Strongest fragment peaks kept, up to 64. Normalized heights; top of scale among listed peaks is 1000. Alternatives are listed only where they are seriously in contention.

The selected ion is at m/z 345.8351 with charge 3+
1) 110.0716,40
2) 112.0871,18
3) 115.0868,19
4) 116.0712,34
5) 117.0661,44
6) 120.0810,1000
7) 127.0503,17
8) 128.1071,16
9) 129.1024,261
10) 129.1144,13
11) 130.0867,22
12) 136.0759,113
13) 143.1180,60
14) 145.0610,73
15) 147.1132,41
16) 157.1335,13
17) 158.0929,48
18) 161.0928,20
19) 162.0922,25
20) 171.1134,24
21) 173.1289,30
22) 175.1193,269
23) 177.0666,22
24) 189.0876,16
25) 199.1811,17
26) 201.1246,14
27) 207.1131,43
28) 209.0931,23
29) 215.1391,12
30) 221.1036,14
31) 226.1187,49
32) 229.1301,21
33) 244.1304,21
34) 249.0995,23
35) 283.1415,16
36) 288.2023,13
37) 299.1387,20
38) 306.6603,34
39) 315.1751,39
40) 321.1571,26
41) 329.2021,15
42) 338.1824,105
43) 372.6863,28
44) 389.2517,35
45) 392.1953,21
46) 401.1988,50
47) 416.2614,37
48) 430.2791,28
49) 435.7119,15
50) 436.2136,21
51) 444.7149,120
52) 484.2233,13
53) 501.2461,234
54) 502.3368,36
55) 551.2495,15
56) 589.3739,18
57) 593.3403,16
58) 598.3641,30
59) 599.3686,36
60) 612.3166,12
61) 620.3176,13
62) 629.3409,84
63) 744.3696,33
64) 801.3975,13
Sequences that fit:
#1 FSGDKYYR (prob. 0.99)
Modifications: none | Formula: C48H66N12O14 | Precursor error: +1.3 ppm | Bond coverage: 7 of 7 | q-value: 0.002 | Protein: Vitronectin (VTN, P04004) | Location: 439-446 | Cleavage: one end was not made by the enzyme
Fragment ions:
  120.0810 imm(F)
  175.1193 y1
  501.2461 y3
  444.7149 y7^2
  136.0759 imm(Y)
  338.1824 y2
  629.3409 y4
  145.0610 int SG
  401.1988 y6^2
  158.0929 y1-NH3
  117.0661 int SG-CO
  207.1131 a2
  315.1751 y4^2
  306.6603 y4-NH3^2
  744.3696 y5
  372.6863 y5^2
  321.1571 y2-NH3
  392.1953 y6-H2O^2
  244.1304 int DK
  112.0871 imm(R-NH3)
  127.0503 int SG-H2O
  435.7119 y7-H2O^2
  484.2233 y3-NH3
  129.1144 imm(R)
  801.3975 y6
  612.3166 y4-NH3

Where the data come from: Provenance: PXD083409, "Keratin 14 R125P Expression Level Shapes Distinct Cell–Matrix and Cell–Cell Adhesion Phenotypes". The origin of the sample is Homo sapiens. The sample: material: integrin adhesion complexes from keratinocytes; time: 72 h culture; extract: DTBP-crosslinked integrin adhesion complex isolation, in-gel trypsin digestion. Cleavage enzyme: trypsin. The measurements were made on Q Exactive HF.